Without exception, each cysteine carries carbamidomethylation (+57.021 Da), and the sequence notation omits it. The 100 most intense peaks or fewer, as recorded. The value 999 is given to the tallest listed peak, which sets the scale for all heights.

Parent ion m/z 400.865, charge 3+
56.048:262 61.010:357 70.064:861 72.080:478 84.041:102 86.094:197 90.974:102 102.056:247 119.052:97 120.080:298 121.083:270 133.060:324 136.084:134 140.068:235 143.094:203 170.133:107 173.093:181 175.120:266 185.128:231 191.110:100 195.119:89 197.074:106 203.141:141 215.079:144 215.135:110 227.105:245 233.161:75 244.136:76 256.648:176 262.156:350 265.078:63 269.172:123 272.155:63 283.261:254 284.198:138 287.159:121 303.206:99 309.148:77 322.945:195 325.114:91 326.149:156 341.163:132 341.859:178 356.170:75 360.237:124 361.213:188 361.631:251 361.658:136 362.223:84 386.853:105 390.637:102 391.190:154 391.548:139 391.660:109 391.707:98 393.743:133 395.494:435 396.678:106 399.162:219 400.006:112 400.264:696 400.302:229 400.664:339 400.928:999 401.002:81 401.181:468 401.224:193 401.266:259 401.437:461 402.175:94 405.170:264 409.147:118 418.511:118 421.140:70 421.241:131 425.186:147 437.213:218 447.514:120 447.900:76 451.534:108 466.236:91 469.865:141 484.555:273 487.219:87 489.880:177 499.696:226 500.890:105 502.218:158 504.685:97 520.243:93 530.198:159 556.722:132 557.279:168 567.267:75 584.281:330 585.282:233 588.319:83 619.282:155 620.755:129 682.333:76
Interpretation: FAHLDPEESR
Assignment confidence: highly likely, 90%
Next best: none close
Modified residues: none; Molecular formula: C52H77N15O18; Calculated monoisotopic mass: 1199.5571 Da; Bond coverage: 6 of 9; From protein: DNA-directed RNA polymerase subunit Rpo4 (rpoF, I3R876); Residues: 51-60; Protein's organism: Haloferax mediterranei
Annotated peaks: 175.120 -> y1, 262.156 -> y2, 391.190 -> y3, 520.243 -> y4, 309.148 -> y5^2+, 356.170 -> b3, 584.281 -> b5, 244.136 -> y2-H2O, 502.218 -> y4-H2O, 70.064 -> P immonium, 86.094 -> L/I immonium, 102.056 -> E immonium, 120.080 -> F immonium, 585.282 -> b5 isotope

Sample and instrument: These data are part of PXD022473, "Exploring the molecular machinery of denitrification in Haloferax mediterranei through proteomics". Taxon: Haloferax mediterranei ATCC 33500. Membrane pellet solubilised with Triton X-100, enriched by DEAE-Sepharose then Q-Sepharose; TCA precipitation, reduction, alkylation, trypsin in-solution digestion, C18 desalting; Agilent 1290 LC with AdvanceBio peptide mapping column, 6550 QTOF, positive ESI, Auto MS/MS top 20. Enzymatic digestion was performed using trypsin. MS2 fragmentation method: CID.